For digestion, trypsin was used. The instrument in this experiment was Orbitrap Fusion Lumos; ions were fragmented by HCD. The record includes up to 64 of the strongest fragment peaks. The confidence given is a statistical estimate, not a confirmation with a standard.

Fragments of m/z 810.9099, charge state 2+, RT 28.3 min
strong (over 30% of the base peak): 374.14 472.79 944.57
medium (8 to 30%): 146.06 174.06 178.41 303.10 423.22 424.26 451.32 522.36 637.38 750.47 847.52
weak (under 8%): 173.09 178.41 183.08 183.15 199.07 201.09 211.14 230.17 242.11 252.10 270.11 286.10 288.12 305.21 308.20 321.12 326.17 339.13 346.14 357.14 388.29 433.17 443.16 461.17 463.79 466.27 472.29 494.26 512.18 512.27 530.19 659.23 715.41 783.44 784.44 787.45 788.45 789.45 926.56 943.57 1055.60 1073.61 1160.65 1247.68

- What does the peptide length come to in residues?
  Residues: 12.

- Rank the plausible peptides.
  (ac)-MEASSEPPLDAK(tmtpro) (almost certain)

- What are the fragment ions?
  146.06 = a1, 173.09 = int EA-CO, 174.06 = b1, 183.08 = int EA-H2O, 183.15 = int PL-CO, 201.09 = int EA, 211.14 = int PL, 270.11 = int EAS-H2O, 288.12 = int EAS, 303.10 = b2, 305.21 = cleaved tag, 308.20 = int PPL, 326.17 = int PLD, 346.14 = a3, 374.14 = b3, 423.22 = int PPLD, 433.17 = a4, 443.16 = b4-H2O, 451.32 = y1, 461.17 = b4, 463.79 = y6-H2O²⁺, 472.79 = y6²⁺, 494.26 = int PPLDA, 522.36 = y2, 530.19 = b5-H2O, 637.38 = y3, 659.23 = b6-H2O, 750.47 = y4, 847.52 = y5, 926.56 = y6-H2O, 944.57 = y6, 1055.60 = y7-H2O, 1073.61 = y7, 1160.65 = y8, 1247.68 = y9

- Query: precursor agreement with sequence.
  The deviation from the calculated m/z of 810.9091 is +0.9 ppm.

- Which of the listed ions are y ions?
  y1, y2, y3, y4, y5, y6, y7, y8 and y9.

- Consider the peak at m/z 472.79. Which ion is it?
  The peak at m/z 472.79 is the ion y6²⁺, which here means the last 6 residues (PPLDAK), charge 2+.

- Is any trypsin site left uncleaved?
  Zero.